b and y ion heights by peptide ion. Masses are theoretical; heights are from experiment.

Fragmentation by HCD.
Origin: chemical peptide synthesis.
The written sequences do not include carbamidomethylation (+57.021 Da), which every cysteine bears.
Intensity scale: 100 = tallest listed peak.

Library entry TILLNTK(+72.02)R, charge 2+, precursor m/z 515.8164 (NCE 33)
    175.119|8 (y1)
    215.139|39 (b2)
    328.223|10 (b3)
    352.208|1 (y5(2+))
    375.235|2 (y2)
    408.751|1 (y6(2+))
    441.307|1 (b4)
    476.283|6 (y3)
    590.326|43 (y4)
    703.410|50 (y5)
    816.494|100 (y6)
    929.578|2 (y7)

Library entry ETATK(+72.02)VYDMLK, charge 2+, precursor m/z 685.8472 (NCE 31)
    147.113|100 (y1)
    231.098|14 (b2)
    260.197|19 (y2)
    391.237|33 (y3)
    433.219|2 (b7(2+))
    484.760|11 (y7(2+))
    490.732|3 (b8(2+))
    506.264|28 (y4)
    535.284|12 (y8(2+))
    570.802|2 (y9(2+))
    603.298|5 (b5)
    612.794|4 (b10(2+))
    669.328|59 (y5)
    702.367|3 (b6)
    768.396|96 (y6)
    968.512|33 (y7)
    1069.560|18 (y8)
    1111.498|5 (b9)
    1140.597|22 (y9)

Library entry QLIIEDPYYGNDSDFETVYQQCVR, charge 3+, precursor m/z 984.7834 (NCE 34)
    175.119|24 (y1)
    242.150|26 (b2)
    274.187|7 (y2)
    355.234|29 (b3)
    427.203|2 (y6(2+))
    434.218|19 (y3)
    468.318|5 (b4)
    562.277|28 (y4)
    597.361|4 (b5)
    665.316|2 (y10(2+))
    690.335|30 (y5)
    712.388|9 (b6)
    853.398|100 (y6)
    952.467|27 (y7)
    972.504|6 (b8)
    1053.515|39 (y8)
    1135.567|4 (b9)
    1182.557|21 (y9)
    1329.626|12 (y10)
    1444.653|6 (y11)
    1531.685|5 (y12)
    1646.712|2 (y13)
    1817.776|2 (y15)

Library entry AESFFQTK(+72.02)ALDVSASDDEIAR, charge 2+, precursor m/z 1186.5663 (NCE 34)
    175.119|57 (y1)
    201.087|31 (b2)
    246.156|20 (y2)
    288.119|29 (b3)
    359.240|14 (y3)
    488.283|67 (y4)
    582.256|8 (b5)
    603.310|61 (y5)
    718.337|11 (y6)
    805.369|23 (y7)
    811.362|8 (b7)
    876.406|21 (y8)
    963.438|100 (y9)
    1062.506|73 (y10)
    1177.533|73 (y11)
    1290.617|65 (y12)
    1361.654|89 (y13)
    1561.770|30 (y14)
    1662.818|30 (y15)

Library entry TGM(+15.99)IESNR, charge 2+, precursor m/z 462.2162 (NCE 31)
    159.076|41 (b2)
    175.119|78 (y1)
    289.162|19 (y2)
    306.112|44 (b3)
    376.194|47 (y3)
    383.182|31 (y6(2+))
    505.237|89 (y4)
    618.321|100 (y5)
    749.313|2 (b7)
    765.356|13 (y6)
    822.377|19 (y7)

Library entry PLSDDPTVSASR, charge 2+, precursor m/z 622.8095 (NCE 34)
    175.119|83 (y1)
    211.144|52 (b2)
    298.176|11 (b3)
    359.198|4 (y7(2+))
    413.203|7 (b4)
    420.220|8 (y4)
    528.230|11 (b5)
    717.389|100 (y7)
    832.416|13 (y8)
    947.443|10 (y9)
    1034.475|61 (y10)
    1147.559|19 (y11)

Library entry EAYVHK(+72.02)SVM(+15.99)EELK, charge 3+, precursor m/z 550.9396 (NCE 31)
    147.113|79 (y1)
    201.087|19 (b2)
    260.197|49 (y2)
    333.162|12 (y5(2+))
    382.697|9 (y6(2+))
    389.239|29 (y3)
    426.213|33 (y7(2+))
    463.219|3 (b4)
    518.282|38 (y4)
    526.271|10 (y8(2+))
    567.268|14 (b9(2+))
    594.800|88 (y9(2+))
    631.790|4 (b10(2+))
    644.334|34 (y10(2+))
    665.317|100 (y5)
    725.866|25 (y11(2+))
    761.385|7 (y12(2+))
    764.386|41 (y6)
    851.418|55 (y7)
    1051.534|21 (y8)
    1133.530|1 (b9)
    1188.593|2 (y9)

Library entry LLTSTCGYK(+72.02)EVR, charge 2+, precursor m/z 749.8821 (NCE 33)
    175.119|100 (y1)
    227.175|53 (b2)
    274.187|60 (y2)
    403.230|20 (y3)
    823.431|69 (y6)

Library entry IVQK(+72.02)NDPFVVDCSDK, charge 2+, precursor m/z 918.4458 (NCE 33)
    147.113|48 (y1)
    213.160|80 (b2)
    262.140|34 (y2)
    341.218|100 (b3)
    349.172|68 (y3)
    541.334|41 (b4)

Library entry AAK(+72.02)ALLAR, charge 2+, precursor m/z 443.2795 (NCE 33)
    143.081|9 (b2)
    175.119|30 (y1)
    246.156|9 (y2)
    343.198|27 (b3)
    359.240|17 (y3)
    372.242|9 (y6(2+))
    407.761|2 (y7(2+))
    414.235|2 (b4)
    472.324|39 (y4)
    527.319|1 (b5)
    543.361|100 (y5)
    743.477|41 (y6)
    814.515|5 (y7)

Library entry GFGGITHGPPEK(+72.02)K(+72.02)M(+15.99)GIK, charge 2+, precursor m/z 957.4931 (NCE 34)
    147.113|48 (y1)
    317.218|45 (y3)
    319.140|27 (b4)
    670.331|71 (b7)
    691.361|30 (y11(2+))
    727.352|73 (b8)
    1187.634|63 (y9)
    1244.656|100 (y10)

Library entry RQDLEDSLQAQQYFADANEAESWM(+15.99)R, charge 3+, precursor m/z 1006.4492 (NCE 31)
    175.119|100 (y1)
    285.167|10 (b2)
    298.136|19 (y4(2+))
    322.154|25 (y2)
    379.177|9 (b6(2+))
    400.194|20 (b3)
    422.693|8 (b7(2+))
    479.235|47 (b8(2+))
    508.234|54 (y3)
    513.278|22 (b4)
    519.719|10 (y8(2+))
    543.265|27 (b9(2+))
    578.783|29 (b10(2+))
    595.266|72 (y4)
    642.321|22 (b5)
    642.813|26 (b11(2+))
    648.270|7 (y11(2+))
    706.842|72 (b12(2+))
    721.804|6 (y12(2+))
    724.308|45 (y5)
    757.348|31 (b6)
    788.374|91 (b13(2+))
    795.345|78 (y6)
    803.336|11 (y13(2+))
    844.380|38 (b7)
    924.388|61 (y7)
    954.940|2 (b16(2+))
    957.464|88 (b8)
    990.458|19 (b17(2+))
    1038.431|46 (y8)
    1085.522|94 (b9)
    1109.468|27 (y9)
    1112.001|2 (b19(2+))
    1156.559|58 (b10)
    1224.495|42 (y10)
    1284.618|42 (b11)
    1295.532|37 (y11)
    1309.577|3 (y22(2+))
    1412.676|25 (b12)
    1442.600|31 (y12)
    1575.740|6 (b13)
    1605.664|9 (y13)
    1722.808|7 (b14)
    1861.781|1 (y15)
    1932.818|1 (y16)

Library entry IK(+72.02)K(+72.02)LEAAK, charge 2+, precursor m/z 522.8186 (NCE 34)
    147.113|31 (y1)
    218.150|16 (y2)
    289.187|28 (y3)
    314.207|43 (b2)
    418.230|18 (y4)
    466.277|28 (y7(2+))
    514.324|24 (b3)
    531.314|31 (y5)
    627.408|4 (b4)
    731.430|100 (y6)
    931.546|83 (y7)

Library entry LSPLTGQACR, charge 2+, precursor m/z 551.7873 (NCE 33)
    175.119|6 (y1)
    201.123|6 (b2)
    298.176|2 (b3)
    335.150|2 (y2)
    346.661|1 (y6(2+))
    403.203|1 (y7(2+))
    406.187|7 (y3)
    451.729|49 (y8(2+))
    495.245|6 (y9(2+))
    534.245|5 (y4)
    591.267|34 (y5)
    692.314|100 (y6)
    805.398|32 (y7)
    902.451|33 (y8)
    989.483|5 (y9)